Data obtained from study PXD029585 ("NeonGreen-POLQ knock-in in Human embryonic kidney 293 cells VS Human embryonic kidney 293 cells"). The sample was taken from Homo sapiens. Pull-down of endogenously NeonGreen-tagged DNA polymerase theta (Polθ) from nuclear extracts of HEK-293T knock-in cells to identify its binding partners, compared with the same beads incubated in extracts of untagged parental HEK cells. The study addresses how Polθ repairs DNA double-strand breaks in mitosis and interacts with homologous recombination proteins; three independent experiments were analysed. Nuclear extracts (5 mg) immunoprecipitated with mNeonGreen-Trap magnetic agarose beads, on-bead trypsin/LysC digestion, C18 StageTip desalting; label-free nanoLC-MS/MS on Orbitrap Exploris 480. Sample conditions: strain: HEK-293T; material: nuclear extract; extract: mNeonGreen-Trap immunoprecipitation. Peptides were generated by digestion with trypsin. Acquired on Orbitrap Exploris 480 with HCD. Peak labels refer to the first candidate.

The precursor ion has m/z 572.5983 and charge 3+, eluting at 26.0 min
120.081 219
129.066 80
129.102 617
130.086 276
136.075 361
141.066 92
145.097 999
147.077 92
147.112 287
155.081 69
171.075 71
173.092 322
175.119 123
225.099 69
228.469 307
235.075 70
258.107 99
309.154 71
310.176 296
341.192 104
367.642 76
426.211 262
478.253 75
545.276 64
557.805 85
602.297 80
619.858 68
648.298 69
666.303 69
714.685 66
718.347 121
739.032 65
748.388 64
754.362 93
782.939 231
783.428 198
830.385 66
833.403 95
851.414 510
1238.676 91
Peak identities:
ion	m/z
y1	147.112
y3	341.192
y4	478.253
y6	754.362
y7	851.414
y7^2	426.211
b2	235.075
y1-H2O	129.102
y1-NH3	130.086
y7-H2O	833.403
b2-CH4SO	171.075
immonium F	120.081
Best candidate: M(+15.99)STSQNSIPFEHHGK (confidence 90%)
Elemental formula: C72H110N22O25S; Calculated monoisotopic mass: 1714.7733 Da; Bond coverage: 6 of 14; Residues the ladder does not order: M1-S2, T3-I8, F10-E11, H13-G14